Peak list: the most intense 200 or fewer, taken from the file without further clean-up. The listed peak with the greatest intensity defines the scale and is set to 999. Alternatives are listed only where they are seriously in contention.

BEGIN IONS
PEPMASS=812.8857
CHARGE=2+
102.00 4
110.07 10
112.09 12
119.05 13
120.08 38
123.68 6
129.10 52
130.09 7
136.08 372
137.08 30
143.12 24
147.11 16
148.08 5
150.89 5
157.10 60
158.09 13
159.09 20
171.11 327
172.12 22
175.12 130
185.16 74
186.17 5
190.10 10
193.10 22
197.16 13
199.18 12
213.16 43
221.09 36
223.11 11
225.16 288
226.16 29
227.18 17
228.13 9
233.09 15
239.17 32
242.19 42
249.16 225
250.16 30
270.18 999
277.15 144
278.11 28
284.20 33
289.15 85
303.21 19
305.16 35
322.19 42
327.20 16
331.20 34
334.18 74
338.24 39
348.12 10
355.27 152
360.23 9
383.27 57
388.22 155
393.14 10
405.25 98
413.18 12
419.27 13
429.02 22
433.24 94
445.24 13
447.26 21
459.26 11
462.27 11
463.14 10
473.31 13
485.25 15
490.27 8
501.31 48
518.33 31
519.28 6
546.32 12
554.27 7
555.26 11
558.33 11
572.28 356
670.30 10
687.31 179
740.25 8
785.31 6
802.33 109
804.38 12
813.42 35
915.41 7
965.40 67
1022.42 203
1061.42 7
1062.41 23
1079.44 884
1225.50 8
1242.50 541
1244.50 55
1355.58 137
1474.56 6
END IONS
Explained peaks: Imm-R-NH3 112.09, Imm-F 120.08, GV-CO internal 129.10, Imm-Y 136.08, Imm-Y iso1 137.08, a2 143.12, GV internal 157.10, y1-NH3 158.09, b2 171.11, b2 iso1 172.12, y1 175.12, VL-CO internal 185.16, VL-CO internal iso1 186.17, YG-CO internal 193.10, VL internal 213.16, YG internal 221.09, a3 242.19, LY-CO internal 249.16, LY-CO internal iso1 250.16, b3 270.18, LY internal 277.15, YGG internal 278.11, y2-NH3 305.16, y2 322.19, LYG internal 334.18, a4 355.27, b4 383.27, GGYD internal 393.14, GVLY internal 433.24, y3 485.25, a5 518.33, b5 546.32, y4-H2O 554.27, y4-NH3 555.26, y4 572.28, y5 687.31, y6-NH3 785.31, y6 802.33, precursor-NH3 2+ 804.38, y7 965.40, y8 1022.42, y9-H2O 1061.42, y9-NH3 1062.41, y9 1079.44, y10 1242.50, y11 1355.58
Potential peptides: {"IGVLYGGYDDSYFR": "very strong"}
PTMs: none
Calculated monoisotopic mass: 1623.7569 Da
Precursor error: -0.0 ppm
Cleavages seen: 12 of 13
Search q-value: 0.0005
Observed mass: 1623.757 Da

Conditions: Digestion was done with trypsin. MS instrument: Q Exactive. Fragment m/z values are singly charged equivalents where a charge could be assigned, and as recorded otherwise.